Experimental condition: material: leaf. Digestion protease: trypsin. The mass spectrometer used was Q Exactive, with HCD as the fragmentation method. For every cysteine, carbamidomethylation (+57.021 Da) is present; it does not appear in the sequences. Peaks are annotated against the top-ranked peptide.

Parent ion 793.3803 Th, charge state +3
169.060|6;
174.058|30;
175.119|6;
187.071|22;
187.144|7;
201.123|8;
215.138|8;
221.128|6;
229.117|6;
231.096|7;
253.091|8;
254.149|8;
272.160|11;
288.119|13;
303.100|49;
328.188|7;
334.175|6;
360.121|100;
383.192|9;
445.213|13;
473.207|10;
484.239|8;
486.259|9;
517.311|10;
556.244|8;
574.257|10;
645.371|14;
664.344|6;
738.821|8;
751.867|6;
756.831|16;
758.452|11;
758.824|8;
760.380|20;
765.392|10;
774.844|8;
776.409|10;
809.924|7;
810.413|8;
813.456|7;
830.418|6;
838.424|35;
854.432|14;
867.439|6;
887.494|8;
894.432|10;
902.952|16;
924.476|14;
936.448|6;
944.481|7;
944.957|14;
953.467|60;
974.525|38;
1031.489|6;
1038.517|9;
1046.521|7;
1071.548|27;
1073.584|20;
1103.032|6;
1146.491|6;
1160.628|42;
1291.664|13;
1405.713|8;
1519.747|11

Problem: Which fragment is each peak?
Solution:
517.31 y4
645.37 y5
758.45 y6
887.49 y7
974.53 y8
1073.58 y9
1160.63 y10
1291.66 y11
1405.71 y12
1519.75 y13
760.38 y13++
809.92 y14++
838.42 y15++
902.95 y16++
953.47 y17++
1038.52 y19++
1103.03 y20++
174.06 b1
303.10 b2
360.12 b3
473.21 b4
574.26 b5
751.87 y13-NH3++
894.43 y16-NH3++
944.48 y17-H2O++
944.96 y17-NH3++
556.24 b5-H2O
445.21 a4
169.06 int(EG-H2O)
187.07 int(EG)
187.14 int(IT-CO)
215.14 int(IT)
231.10 int(TE)
254.15 int(GIT-H2O)
272.16 int(GIT)
288.12 int(TEG)

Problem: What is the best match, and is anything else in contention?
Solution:
1. (ac)-MEGITEGVNNMSVSEIQNQKK (99%)